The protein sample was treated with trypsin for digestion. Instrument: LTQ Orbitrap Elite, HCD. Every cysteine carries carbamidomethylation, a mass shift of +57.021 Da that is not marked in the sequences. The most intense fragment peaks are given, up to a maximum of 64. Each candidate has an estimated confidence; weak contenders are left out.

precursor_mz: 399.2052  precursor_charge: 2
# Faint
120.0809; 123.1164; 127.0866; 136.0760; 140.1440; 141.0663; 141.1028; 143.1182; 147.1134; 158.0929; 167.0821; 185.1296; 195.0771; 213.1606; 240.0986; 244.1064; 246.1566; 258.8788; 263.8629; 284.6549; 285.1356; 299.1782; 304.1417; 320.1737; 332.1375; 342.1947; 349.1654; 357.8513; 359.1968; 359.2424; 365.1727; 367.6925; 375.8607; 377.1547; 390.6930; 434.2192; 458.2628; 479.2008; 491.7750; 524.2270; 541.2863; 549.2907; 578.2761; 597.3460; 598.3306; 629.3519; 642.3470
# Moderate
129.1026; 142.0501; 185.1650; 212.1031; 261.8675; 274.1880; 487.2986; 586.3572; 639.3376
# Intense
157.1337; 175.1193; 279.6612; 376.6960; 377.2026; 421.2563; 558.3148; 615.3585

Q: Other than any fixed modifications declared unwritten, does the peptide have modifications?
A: Yes: cyclisation to pyroglutamate on the N-terminus.

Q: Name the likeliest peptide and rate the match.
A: (-17.03)-QGAHFVR
Reliability: confident, 99%

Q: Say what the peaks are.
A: 120.0809 [imm F]; 141.0663 [a2]; 158.0929 [y1-NH3]; 175.1193 [y1]; 212.1031 [a3]; 240.0986 [b3]; 274.1880 [y2]; 279.6612 [y4++]; 349.1654 [a4]; 377.1547 [b4]; 390.6930 [parent-NH3++]; 421.2563 [y3]; 524.2270 [b5]; 541.2863 [y4-NH3]; 558.3148 [y4]; 629.3519 [y5]